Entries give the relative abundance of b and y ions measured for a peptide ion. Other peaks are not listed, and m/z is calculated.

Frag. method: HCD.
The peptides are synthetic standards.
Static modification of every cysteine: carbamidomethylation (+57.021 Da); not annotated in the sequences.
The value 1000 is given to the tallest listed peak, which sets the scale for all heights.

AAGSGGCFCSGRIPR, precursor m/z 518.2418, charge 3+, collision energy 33
m=741.340 i=130 <y14^2>
m=705.822 i=1000 <y13^2>
m=677.311 i=250 <y12^2>
m=633.795 i=460 <y11^2>
m=605.284 i=180 <y10^2>
m=576.774 i=100 <y9^2>
m=496.758 i=110 <y8^2>
m=423.224 i=40 <y7^2>
m=385.256 i=10 <y3>
m=343.209 i=10 <y6^2>
m=272.172 i=40 <y2>
m=200.103 i=30 <b3>
m=175.119 i=30 <y1>
m=143.081 i=150 <b2>

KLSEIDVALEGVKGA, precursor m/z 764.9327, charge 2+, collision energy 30
m=1400.763 i=100 <y14>
m=1287.679 i=375 <y13>
m=1254.694 i=400 <b12>
m=1200.647 i=75 <y12>
m=1155.626 i=300 <b11>
m=1098.604 i=150 <b10>
m=1071.604 i=150 <y11>
m=969.562 i=200 <b9>
m=958.520 i=225 <y10>
m=856.477 i=300 <b8>
m=843.493 i=150 <y9>
m=785.440 i=225 <b7>
m=744.425 i=225 <y8>
m=720.409 i=175 <b14^2>
m=686.372 i=200 <b6>
m=673.388 i=150 <y7>
m=578.316 i=50 <b11^2>
m=571.345 i=175 <b5>
m=560.304 i=175 <y6>
m=549.806 i=50 <b10^2>
m=485.284 i=25 <b9^2>
m=458.261 i=100 <b4>
m=431.261 i=300 <y5>
m=428.742 i=50 <b8^2>
m=374.240 i=75 <y4>
m=329.218 i=75 <b3>
m=275.171 i=1000 <y3>
m=242.186 i=225 <b2>

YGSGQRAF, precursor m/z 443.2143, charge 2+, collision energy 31
m=722.358 i=1000 <y7>
m=720.342 i=30 <b7>
m=665.337 i=550 <y6>
m=578.305 i=240 <y5>
m=521.283 i=90 <y4>
m=393.224 i=50 <y3>
m=237.123 i=10 <y2>
m=221.092 i=220 <b2>
m=166.086 i=140 <y1>